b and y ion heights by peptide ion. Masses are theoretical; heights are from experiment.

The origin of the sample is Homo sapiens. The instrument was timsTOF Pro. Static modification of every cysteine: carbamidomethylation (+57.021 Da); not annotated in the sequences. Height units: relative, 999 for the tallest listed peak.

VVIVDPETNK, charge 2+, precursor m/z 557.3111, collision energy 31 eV
261.156 145 y2+
312.228 122 b3+
362.203 217 y3+
411.297 78 b4+
491.246 191 y4+
588.299 999 y5+
703.326 521 y6+
802.394 118 y7+
853.467 122 b8+
915.478 457 y8+
1014.547 185 y9+

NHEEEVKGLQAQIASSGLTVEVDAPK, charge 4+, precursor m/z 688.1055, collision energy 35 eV
510.194 500 b4+
529.298 346 y5+
582.786 999 b10++
639.237 216 b5+
658.341 634 y6+
682.334 485 b12++
738.305 504 b6+
757.409 389 y7+
858.457 889 y8+
889.937 615 b17++
923.422 221 b8+
1028.562 53 y10+
1115.594 173 y11+
1202.626 259 y12+
1547.781 226 b14+

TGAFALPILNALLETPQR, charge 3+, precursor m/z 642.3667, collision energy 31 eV
400.230 482 y3+
448.219 999 b5+
501.278 798 y4+
561.303 394 b6+
630.321 526 y5+
743.405 631 y6+
771.440 175 b8+
856.489 657 y7+
927.526 833 y8+
1041.569 771 y9+
1154.653 386 y10+

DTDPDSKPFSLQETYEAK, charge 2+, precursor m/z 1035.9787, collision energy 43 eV
332.109 528 b3+
544.189 999 b5+
631.221 792 b6+
759.316 594 b7+
1068.521 613 y9+
1090.469 565 b10+
1312.642 999 y11+
1440.737 396 y12+
1561.702 537 b14+

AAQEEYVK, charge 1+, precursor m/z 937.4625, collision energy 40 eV
400.183 896 b4+
409.245 715 y3+
529.225 999 b5+
538.287 448 y4+
692.289 896 b6+
791.357 534 b7+
795.388 620 y6+

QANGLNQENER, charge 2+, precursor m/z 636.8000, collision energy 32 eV
418.204 753 y3+
484.251 999 b5+
675.306 515 y5+
789.349 500 y6+
959.454 515 y8+
1073.497 630 y9+